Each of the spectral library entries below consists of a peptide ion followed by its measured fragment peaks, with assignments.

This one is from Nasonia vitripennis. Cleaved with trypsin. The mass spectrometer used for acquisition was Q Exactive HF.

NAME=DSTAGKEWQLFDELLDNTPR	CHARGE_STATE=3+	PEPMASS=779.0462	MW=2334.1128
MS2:
{169.061, 21.12}; {169.134, 7.37}; {173.128, 9.66}; {175.071, 5.79} = a2; {175.119, 29.81} = y1; {183.149, 6.59}
{185.128, 6.80}; {186.088, 63.96}; {186.124, 6.13}; {197.128, 5.96}; {199.180, 24.93}; {200.139, 9.87}
{201.124, 18.08}; {207.113, 18.80}; {211.144, 9.45}; {213.088, 5.74}; {215.139, 19.70}; {217.134, 6.49}
{227.175, 28.52}; {228.133, 20.15}; {229.118, 16.53}; {235.107, 8.86}; {243.133, 8.41}; {244.164, 8.20}
{245.076, 8.59}; {245.128, 7.87}; {247.143, 6.90}; {249.123, 6.45}; {251.102, 19.81}; {251.151, 6.32}
{261.158, 6.39}; {262.120, 5.72}; {263.102, 7.21}; {268.093, 5.90}; {272.171, 18.98} = y2; {279.097, 10.02}
{286.102, 19.23} = b3-H2O; {286.140, 20.52}; {299.172, 10.50}; {302.459, 11.20}; {340.259, 9.64}; {357.137, 8.78} = b4-H2O
{373.216, 8.59} = y3; {374.214, 5.53}; {385.207, 8.89}; {392.143, 5.86} = internal-FDE; {453.341, 6.96}; {487.263, 43.48} = y4
{502.228, 6.67} = b9 2+; {520.313, 6.91}; {558.764, 5.44} = b10 2+; {602.287, 71.78} = y5; {620.305, 9.78}; {629.300, 9.43}
{667.790, 8.53}; {680.332, 7.54}; {698.361, 5.92} = y6-NH3; {702.449, 20.03}; {715.373, 72.51} = y6; {719.372, 8.37}
{760.458, 6.33}; {761.434, 19.69}; {764.422, 6.50}; {767.394, 6.62}; {782.445, 28.03}; {783.435, 25.17}
{789.407, 8.61}; {799.418, 7.57}; {801.378, 6.38}; {817.479, 10.15}; {828.460, 31.49} = y7; {829.450, 7.28}
{835.457, 9.58}; {847.944, 14.58}; {848.415, 19.15}; {857.371, 7.17} = b8-H2O; {875.395, 20.34} = b8; {877.512, 9.94}
{888.511, 22.57}; {897.462, 10.00}; {902.472, 20.23}; {957.489, 30.15} = y8; {990.608, 17.81}; {1003.459, 28.37} = b9
{1010.549, 8.87}; {1011.497, 8.71}; {1012.473, 8.41}; {1019.525, 100.00}; {1021.016, 16.97}; {1049.528, 19.63}
{1056.508, 8.82}; {1072.518, 47.07} = y9; {1075.510, 7.52}; {1076.063, 9.95}; {1076.549, 20.10}; {1116.530, 29.15} = b10
{1151.598, 9.14}; {1174.706, 19.68}; {1219.586, 30.03} = y10; {1332.671, 8.75} = y11
Confidence: very high

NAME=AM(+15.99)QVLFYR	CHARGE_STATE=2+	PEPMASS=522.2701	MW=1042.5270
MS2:
{74.061, 7.51}; {84.045, 12.00} = Imm-Q-NH3; {84.081, 16.64}; {86.097, 100.00} = Imm-L/I; {87.056, 6.03}; {89.071, 4.55}
{101.071, 11.13} = Imm-Q; {102.055, 11.55}; {104.053, 2.58} = Imm-M; {110.071, 11.41}; {115.087, 2.60}; {120.081, 51.76} = Imm-F
{127.087, 6.52}; {129.066, 2.03}; {129.102, 35.99}; {130.086, 8.30}; {136.076, 30.49} = Imm-Y; {138.055, 58.69}
{141.102, 7.32}; {143.118, 8.97}; {147.112, 14.51}; {155.081, 13.77} = b2-CH4SO; {157.133, 14.94}; {158.092, 2.36} = y1-NH3
{159.112, 2.17}; {169.096, 10.57}; {169.133, 2.27}; {171.113, 21.77}; {172.071, 2.73}; {173.128, 9.12}
{175.119, 21.66} = y1; {180.100, 2.15}; {183.149, 2.24}; {185.128, 5.23}; {185.164, 17.87}; {197.128, 2.38}
{199.108, 11.89}; {199.180, 7.87}; {200.139, 5.01}; {201.123, 9.77}; {202.053, 21.85}; {213.160, 11.85}
{215.139, 7.08}; {219.080, 18.55} = b2; {226.118, 2.42}; {227.175, 4.36}; {228.133, 4.55}; {230.079, 3.50}
{232.074, 2.07}; {233.164, 7.46}; {242.150, 6.21}; {251.121, 6.00}; {260.196, 6.46}; {261.157, 5.20}
{262.118, 12.60}; {268.165, 5.88}; {270.145, 16.59}; {276.101, 2.53}; {279.115, 2.28}; {283.140, 6.51} = b3-CH4SO
{288.202, 32.50}; {299.062, 2.32}; {301.059, 4.90}; {338.180, 8.09} = y2; {341.217, 8.56} = internal-QVL; {347.137, 11.02} = b3
{357.250, 4.27}; {369.212, 6.51}; {373.213, 2.38}; {418.994, 2.38}; {446.206, 2.15} = b4; {469.229, 5.33}
{471.273, 7.92}; {482.261, 5.48}; {485.251, 13.45} = y3; {486.248, 2.59}; {490.269, 10.65} = prec-CH4SO 2+; {512.785, 2.02}
{558.336, 5.43}; {561.299, 13.85}; {575.263, 7.33}; {582.353, 5.44}; {598.334, 28.44} = y4; {666.304, 4.74}
{674.382, 24.84}; {686.383, 4.69}; {687.379, 5.98}; {697.402, 21.72} = y5; {729.395, 2.61}; {733.402, 2.21}
{734.379, 6.04}; {765.370, 6.09}; {773.455, 12.08}; {783.388, 6.10}; {807.433, 5.16}; {808.441, 9.70} = y6-NH3
{825.460, 49.51} = y6; {829.470, 2.38}; {830.448, 4.44}; {844.493, 11.86}
Confidence: very high

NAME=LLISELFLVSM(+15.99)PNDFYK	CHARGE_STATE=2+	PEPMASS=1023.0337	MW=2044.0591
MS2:
{147.112, 22.83} = y1; {173.128, 6.97}; {175.119, 23.17}; {185.091, 11.44}; {186.123, 16.08}; {199.180, 34.91} = a2
{201.122, 20.76}; {204.086, 6.62}; {213.158, 13.39}; {215.139, 12.37}; {217.082, 7.46}; {227.175, 57.62} = b2
{228.134, 10.81}; {242.149, 11.99}; {243.132, 18.25}; {260.195, 11.88}; {261.159, 11.10}; {284.158, 20.67}
{302.170, 13.54}; {302.459, 14.01}; {305.182, 7.19}; {310.174, 12.77} = y2; {312.154, 18.12} = internal-ISE-H2O; {314.206, 6.56} = internal-LIS
{327.127, 6.42} = internal-PND; {330.165, 35.40} = internal-ISE; {340.257, 12.00} = b3; {346.180, 11.72}; {415.253, 14.62}; {425.237, 20.18}
{443.249, 32.81} = internal-LISE; {457.242, 15.27} = y3; {474.215, 25.73}; {477.232, 14.23} = internal-SELF; {508.258, 15.10}; {511.314, 7.24}
{526.284, 14.67}; {538.322, 21.66} = b5-H2O; {544.297, 13.68}; {556.337, 29.69} = b5; {560.310, 13.60}; {561.246, 6.60}
{572.307, 25.93}; {590.312, 19.45}; {648.292, 6.68}; {658.379, 6.74}; {669.413, 14.66} = b6; {671.366, 12.14}
{685.384, 19.23}; {697.291, 6.56}; {703.403, 26.46}; {723.373, 6.59}; {731.462, 6.62}; {732.307, 12.60}
{732.807, 14.87}; {780.395, 21.41}; {781.845, 6.60}; {783.367, 100.00} = y6; {798.469, 13.94} = b7-H2O; {811.343, 21.96}
{816.492, 27.25} = b7; {866.400, 15.43} = y7-CH4SO; {894.432, 24.24}; {895.446, 12.33}; {924.424, 27.44}; {930.399, 15.03} = y7
{953.437, 41.41} = y8-CH4SO; {1004.522, 6.26}; {1007.524, 22.31}; {1016.024, 6.63}; {1017.421, 65.77} = y8; {1019.445, 6.40}
{1037.501, 20.02}; {1052.502, 28.20} = y9-CH4SO; {1073.556, 13.13}; {1077.536, 6.38}; {1094.552, 34.16}; {1116.501, 47.75} = y9
{1118.530, 15.11}; {1130.600, 12.50}; {1150.574, 6.25}; {1165.583, 23.56} = y10-CH4SO; {1205.588, 16.63}; {1222.616, 26.54}
{1229.588, 36.35} = y10; {1312.658, 29.27} = y11-CH4SO; {1332.744, 12.54}; {1366.659, 13.94}; {1376.656, 36.08} = y11; {1389.770, 38.38}
{1406.717, 17.77}; {1425.725, 14.60}; {1463.632, 12.99}; {1489.719, 16.32} = y12; {1502.838, 17.96}; {1536.755, 11.96}
{1631.857, 13.67}; {1641.797, 6.27}; {1705.832, 10.77} = y14; {1706.813, 12.05}
Confidence: very high

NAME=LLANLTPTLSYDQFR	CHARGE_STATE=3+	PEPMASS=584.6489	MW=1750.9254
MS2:
{129.102, 30.00}; {130.065, 7.90}; {130.086, 8.35}; {136.075, 62.16} = Imm-Y; {143.081, 7.10}; {143.118, 19.36}
{147.113, 13.38}; {157.133, 23.47} = internal-LA-CO; {158.092, 6.40} = y1-NH3; {159.091, 11.96}; {159.112, 7.82}; {171.113, 20.39} = internal-TP-CO
{173.128, 7.53} = internal-LS-CO; {175.119, 28.37} = y1; {181.097, 13.16} = internal-TP-H2O; {183.112, 5.39} = internal-LS-H2O; {185.128, 11.66} = internal-LA; {185.164, 5.11}
{186.087, 16.16} = internal-AN; {187.107, 5.29}; {187.143, 9.49} = internal-LT-CO; {197.128, 4.98} = internal-LT-H2O; {199.108, 12.26} = internal-TP; {199.180, 48.49} = a2
{200.139, 10.93} = internal-NL-CO; {201.124, 10.10} = internal-LS; {215.138, 13.59} = internal-LT; {223.108, 18.73} = internal-SY-CO; {226.118, 5.11}; {227.175, 24.51} = b2
{228.134, 10.20} = internal-NL; {239.113, 5.87}; {249.158, 4.76}; {251.102, 5.85} = internal-SY; {251.150, 5.33}; {254.148, 5.29}
{274.186, 5.76}; {293.112, 6.96}; {294.180, 5.51}; {299.172, 16.42} = internal-LAN; {305.160, 4.79} = y2-NH3; {311.170, 6.07}
{322.185, 7.34} = y2; {355.196, 5.71}; {365.178, 6.14}; {382.207, 7.12}; {383.193, 5.16}; {395.226, 5.32} = b4-NH3
{399.222, 4.72} = internal-PTLS; {400.219, 10.91} = internal-ANLT; {412.254, 11.24} = b4; {433.215, 5.45} = y3-NH3; {450.244, 41.21} = y3; {467.776, 6.79}
{476.277, 5.04}; {490.277, 7.12}; {495.291, 7.97}; {496.278, 6.65}; {497.340, 5.15} = a5; {508.308, 5.50} = b5-NH3
{513.300, 6.80}; {518.255, 6.62}; {525.343, 9.42} = b5; {532.818, 8.26}; {563.778, 5.65} = y9 2+; {564.278, 5.72} = y9 2+ 13C
{565.270, 52.98} = y4; {579.336, 4.85}; {579.835, 6.72}; {589.365, 9.83}; {589.860, 4.90}; {591.348, 5.29}
{608.381, 10.97} = b6-H2O; {609.363, 15.60} = b6-NH3; {610.357, 8.18}; {616.402, 4.72}; {617.321, 7.25}; {626.389, 15.47} = b6
{645.352, 4.72}; {645.896, 6.39}; {667.394, 7.69}; {687.433, 5.62}; {728.335, 45.46} = y5; {756.493, 6.00}
{773.408, 6.82}; {797.347, 5.72}; {806.467, 7.33}; {807.463, 7.84} = b8-NH3; {815.367, 100.00} = y6; {817.360, 9.12}
{837.492, 5.73}; {881.474, 4.85}; {928.451, 31.57} = y7; {934.555, 10.13}; {935.532, 5.15}; {957.445, 6.16}
{1029.498, 14.66} = y8; {1039.477, 8.03}; {1108.541, 21.48} = y9-H2O; {1126.551, 29.61} = y9
Confidence: very high

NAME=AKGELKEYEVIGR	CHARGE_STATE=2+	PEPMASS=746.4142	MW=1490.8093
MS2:
{107.731, 3.27}; {110.072, 14.01}; {126.056, 2.90}; {129.102, 100.00}; {130.086, 3.62}; {136.076, 5.73} = Imm-Y
{138.055, 4.50}; {147.113, 11.90}; {158.093, 3.62} = y1-NH3; {175.119, 19.52} = y1; {200.138, 19.54} = b2; {204.085, 3.23}
{232.140, 18.78} = y2; {239.150, 3.74} = b3-H2O; {240.134, 4.45} = b3-NH3; {242.187, 4.68} = internal-LK; {343.162, 13.39}; {345.226, 12.17} = y3
{358.207, 3.80} = a4; {386.204, 18.46} = b4; {428.250, 6.33} = internal-KGEL; {429.176, 4.36}; {444.296, 18.48} = y4; {456.248, 14.01}
{499.288, 12.97} = b5; {553.811, 11.11} = y9 2+; {573.341, 11.31} = y5; {609.327, 5.46} = y10-H2O 2+; {627.386, 14.62} = b6; {631.381, 3.57}
{646.846, 59.34} = y11 2+; {694.387, 3.63}; {710.897, 18.78} = y12 2+; {720.383, 15.02}; {736.400, 33.01} = y6; {737.407, 33.19} = prec-H2O 2+
{756.431, 5.66} = b7; {773.410, 3.50}; {781.910, 4.98}; {791.400, 4.60}; {847.427, 3.58} = y7-H2O; {855.942, 3.90}
{865.438, 63.16} = y7; {920.474, 3.66}; {946.551, 25.49}; {988.496, 4.13}; {993.536, 56.51} = y8; {993.750, 3.94}
{1048.540, 5.85} = b9; {1106.616, 41.10} = y9; {1119.560, 6.09}; {1147.617, 4.76} = b10; {1235.664, 4.35} = y10; {1260.685, 5.92} = b11
{1292.684, 38.36} = y11; {1293.672, 25.24}
Confidence: very high

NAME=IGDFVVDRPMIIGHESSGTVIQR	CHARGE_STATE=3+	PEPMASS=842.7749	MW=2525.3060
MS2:
{175.119, 38.54} = y1; {185.164, 13.83}; {200.139, 43.40}; {216.097, 7.18}; {228.134, 49.04}; {244.164, 11.35}
{286.140, 25.58} = b3; {292.165, 15.60}; {329.189, 21.78}; {341.219, 35.98} = internal-VIQ; {357.174, 7.03}; {401.181, 12.94}
{416.223, 14.35}; {419.191, 7.12} = internal-GDFV; {428.211, 6.62}; {433.208, 12.49} = b4; {503.256, 19.04}; {532.274, 13.03} = b5
{557.283, 30.65} = y10 2+; {557.380, 11.20}; {574.296, 31.54}; {585.795, 25.58} = y11 2+; {642.334, 14.75} = y12 2+; {673.378, 36.36}
{674.370, 13.44}; {676.354, 16.51}; {697.431, 11.44}; {736.824, 6.83}; {737.338, 11.24}; {747.730, 15.80} = y20 3+
{749.887, 15.81}; {760.436, 28.94} = y7; {761.409, 12.49}; {761.910, 15.69}; {762.406, 17.85}; {775.906, 20.66} = b14 2+
{786.432, 11.27}; {805.409, 14.76}; {809.468, 21.24}; {824.427, 12.97}; {833.407, 14.40}; {836.781, 22.94} = prec-H2O 3+
{840.436, 40.51} = b15 2+; {847.465, 100.00} = y8; {849.459, 6.55}; {882.464, 12.22} = y16-NH3 2+; {883.940, 10.92} = b16 2+; {884.442, 15.74} = b16 2+ 13C
{890.981, 20.14} = y16 2+; {891.480, 25.96} = y16 2+ 13C; {891.967, 12.91}; {900.476, 49.11}; {900.959, 23.65}; {948.480, 15.44} = y17 2+
{953.551, 33.91}; {954.020, 19.20}; {955.972, 6.81} = b18 2+; {958.490, 6.75} = y9-H2O; {964.458, 6.53}; {971.529, 20.31}
{976.504, 75.69} = y9; {983.548, 11.61}; {998.025, 47.11} = y18 2+; {1044.567, 25.44}; {1045.551, 17.48}; {1047.552, 37.54} = y19 2+
{1058.559, 65.51}; {1060.542, 6.61}; {1061.072, 12.90}; {1061.598, 21.37}; {1062.083, 15.01}; {1066.621, 12.34}
{1073.549, 19.72}; {1113.557, 21.93} = y10; {1114.575, 6.63}; {1117.613, 15.97}; {1118.138, 22.32}; {1121.072, 12.90} = y20 2+
{1121.601, 21.10}; {1122.064, 13.73}; {1129.599, 44.25}; {1131.576, 13.72}; {1143.646, 30.61}; {1144.623, 13.41}
{1170.588, 37.91} = y11; {1178.595, 14.86} = y21 2+; {1207.121, 23.53} = y22 2+; {1208.108, 23.59}; {1215.622, 21.84}; {1230.640, 35.98}
{1243.654, 23.75} = b11; {1256.706, 6.64}; {1283.658, 13.49} = y12; {1327.666, 20.35}; {1328.706, 15.30}; {1344.687, 70.76}
{1356.745, 25.27} = b12; {1413.757, 40.35} = b13; {1457.771, 19.87}; {1458.748, 7.02}
Confidence: very high